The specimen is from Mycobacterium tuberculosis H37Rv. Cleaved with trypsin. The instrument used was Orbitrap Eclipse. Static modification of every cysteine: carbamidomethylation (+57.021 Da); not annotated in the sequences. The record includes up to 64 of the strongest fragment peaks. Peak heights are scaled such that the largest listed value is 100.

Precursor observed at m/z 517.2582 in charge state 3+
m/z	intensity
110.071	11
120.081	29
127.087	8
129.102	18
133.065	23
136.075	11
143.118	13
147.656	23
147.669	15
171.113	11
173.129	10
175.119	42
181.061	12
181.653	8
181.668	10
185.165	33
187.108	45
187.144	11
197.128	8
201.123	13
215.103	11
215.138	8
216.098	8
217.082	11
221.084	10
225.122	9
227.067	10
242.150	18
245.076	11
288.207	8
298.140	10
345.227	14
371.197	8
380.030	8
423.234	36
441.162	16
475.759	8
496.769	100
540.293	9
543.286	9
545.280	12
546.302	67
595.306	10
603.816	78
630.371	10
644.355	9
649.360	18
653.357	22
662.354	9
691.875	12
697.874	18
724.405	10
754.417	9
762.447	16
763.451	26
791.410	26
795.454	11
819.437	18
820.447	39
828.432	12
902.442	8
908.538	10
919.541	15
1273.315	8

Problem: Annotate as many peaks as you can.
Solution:
ion	m/z
y1	175.119
y4	546.302
y7^2	423.234
y8^2	496.769
y10^2	603.816
y11^2	653.357
b2	245.076
y7-NH3	828.432
y10-NH3^2	595.306
b2-H2O	227.067
b4-H2O	441.162
a2	217.082
F immonium	120.081

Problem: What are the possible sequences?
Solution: EDVDVFGLESQRR, secure, 99%

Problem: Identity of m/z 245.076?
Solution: m/z 245.076 = b2; the first 2 residues (ED), charge 1+.